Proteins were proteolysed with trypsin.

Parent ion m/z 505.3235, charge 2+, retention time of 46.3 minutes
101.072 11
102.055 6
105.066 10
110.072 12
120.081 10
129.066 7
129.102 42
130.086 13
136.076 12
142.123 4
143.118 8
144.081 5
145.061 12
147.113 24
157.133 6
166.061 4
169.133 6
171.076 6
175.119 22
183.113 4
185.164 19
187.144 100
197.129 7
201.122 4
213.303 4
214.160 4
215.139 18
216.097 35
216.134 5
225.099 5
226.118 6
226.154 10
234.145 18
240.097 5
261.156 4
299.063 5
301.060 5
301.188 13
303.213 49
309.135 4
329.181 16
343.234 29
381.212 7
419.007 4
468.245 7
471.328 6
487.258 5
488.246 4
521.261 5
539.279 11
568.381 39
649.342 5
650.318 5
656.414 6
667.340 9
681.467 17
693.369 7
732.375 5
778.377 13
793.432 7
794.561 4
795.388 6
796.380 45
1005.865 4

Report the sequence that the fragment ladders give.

The 2+ precursor ion, m/z 505.3235, has neutral mass 1008.632 Da.

y ladder, starting at 19.018 for water plus a proton, read from the C-terminus:
y1 147.113: +128.095 = K
y3 343.234: +196.121 = possibly P + V
y4 471.328: +128.094 = K
y5 568.381: +97.053 = P
y6 681.467: +113.086 = L/I
Final y -> MH+: 328.17 = a gap (residues unknown)

For the b series, read from the N-terminus and start from a proton (1.007):
b2 145.061: +144.054 = possibly G + S
b3 216.097: +71.036 = A
b4 329.181: +113.084 = L/I

What the steps support is <144.054>ALLPK<196.121>K; they leave the rest open. Each L may be isoleucine.

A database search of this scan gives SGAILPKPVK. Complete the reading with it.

Gap 144.054 -> SG (144.053)
Gap 196.121 -> PV (196.121)
Whole peptide: calculated 1008.633 Da, measured 1008.632.

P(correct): 99%
Assignments: 129.102 [y1-H2O]; 568.381 [y5]; 216.097 [b3]; 343.234 [y3]; 147.113 [y1]; 681.467 [y6]; 329.181 [b4]; 130.086 [y1-NH3]; 301.188 [a4]; 145.061 [b2]; 471.328 [y4]
Probable second peptide in the scan: TIEQASFSK/2 at m/z 505.76, with 215.139 [b2]; 234.145 [y2]; 381.212 [y3]; 468.245 [y4]; 539.279 [y5]; 667.340 [y6]; 796.380 [y7]